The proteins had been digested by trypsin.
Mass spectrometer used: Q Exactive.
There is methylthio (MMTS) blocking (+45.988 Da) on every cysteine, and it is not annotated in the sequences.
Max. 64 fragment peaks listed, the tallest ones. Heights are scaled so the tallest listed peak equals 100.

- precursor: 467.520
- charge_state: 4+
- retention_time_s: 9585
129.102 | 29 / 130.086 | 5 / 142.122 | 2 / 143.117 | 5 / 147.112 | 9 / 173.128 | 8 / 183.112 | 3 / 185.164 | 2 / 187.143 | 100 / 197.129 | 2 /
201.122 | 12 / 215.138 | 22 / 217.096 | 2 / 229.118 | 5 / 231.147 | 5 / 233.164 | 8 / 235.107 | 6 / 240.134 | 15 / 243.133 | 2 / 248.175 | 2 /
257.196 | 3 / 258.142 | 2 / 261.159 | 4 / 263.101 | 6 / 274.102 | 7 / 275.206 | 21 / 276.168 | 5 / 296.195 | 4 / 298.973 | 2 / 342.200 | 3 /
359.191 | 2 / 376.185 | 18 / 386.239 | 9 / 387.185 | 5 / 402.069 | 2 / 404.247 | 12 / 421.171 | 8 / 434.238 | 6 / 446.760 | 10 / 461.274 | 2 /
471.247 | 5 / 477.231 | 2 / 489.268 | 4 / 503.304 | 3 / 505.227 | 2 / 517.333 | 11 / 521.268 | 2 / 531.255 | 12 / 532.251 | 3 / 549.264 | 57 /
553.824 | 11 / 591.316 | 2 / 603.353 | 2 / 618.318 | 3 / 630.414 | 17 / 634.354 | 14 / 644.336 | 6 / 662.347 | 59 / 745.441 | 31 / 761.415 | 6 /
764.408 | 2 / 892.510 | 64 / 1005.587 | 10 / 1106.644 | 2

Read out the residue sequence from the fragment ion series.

Precursor m/z = 467.520, charge = 4+, neutral mass = 1866.051 Da.

y fragments, read from the C-terminus, starting with one water and one proton (19.018):
y1 147.112: +128.094 = K
y2 275.206: +128.094 = K
y3 404.247: +129.041 = E
y4 517.333: +113.086 = L/I
y5 630.414: +113.081 = L/I
y6 745.441: +115.027 = D
y7 892.510: +147.069 = F
y8 1005.587: +113.077 = L/I
y9 1106.644: +101.057 = T
Whole peptide (MH+) minus the last y ion: 760.41 = residues left unassigned

b ions: N-terminus first, starting mass one proton (1.007):
b2 276.168: +275.161 = a gap that fits F + K (order open)
b4 434.238: +158.070 = a gap that fits A + S, or G + T (order open)
b5 549.264: +115.026 = D
b6 662.347: +113.083 = L/I
b7 761.415: +99.068 = V

These steps get as far as [275.161 Da][158.070 Da]DLVTLFDLLEKK, leaving the gaps open. Each L may be isoleucine.

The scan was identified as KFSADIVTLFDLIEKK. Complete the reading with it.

275.161 = KF (calculated 275.163)
158.070 = SA (calculated 158.069)
Calculated mass 1866.050 Da; observed 1866.051 Da.

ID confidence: 0.99
Interpreted peaks: y1-18 = 129.102 | y1-17 = 130.086 | y1 = 147.112 | int VT-28 = 173.128 | int VT-18 = 183.112 | int TL-28 = 187.143 | int TL-18 = 197.129 | int VT = 201.122 | int TL = 215.138 | int FS-18 = 217.096 | int DI = 229.118 | int LF-28 = 233.164 | int FS = 235.107 | int EK-18 = 240.134 | int IE = 243.133 | a2 = 248.175 | y2-18 = 257.196 | int EK = 258.142 | int LF = 261.159 | int FD = 263.101 | int SAD = 274.102 | y2 = 275.206 | b2 = 276.168 | int DLI = 342.200 | int LFD = 376.185 | y3-18 = 386.239 | int SADI = 387.185 | y3 = 404.247 | int FSAD = 421.171 | b4 = 434.238 | y7(2+) = 446.760 | int VTLF = 461.274 | int TLFD = 477.231 | int LFDL = 489.268 | y8(2+) = 503.304 | y4 = 517.333 | a5 = 521.268 | b5-18 = 531.255 | b5 = 549.264 | y9(2+) = 553.824 | y10(2+) = 603.353 | y5 = 630.414 | a6 = 634.354 | b6-18 = 644.336 | b6 = 662.347 | y6 = 745.441 | b7 = 761.415 | y7 = 892.510 | y8 = 1005.587 | y9 = 1106.644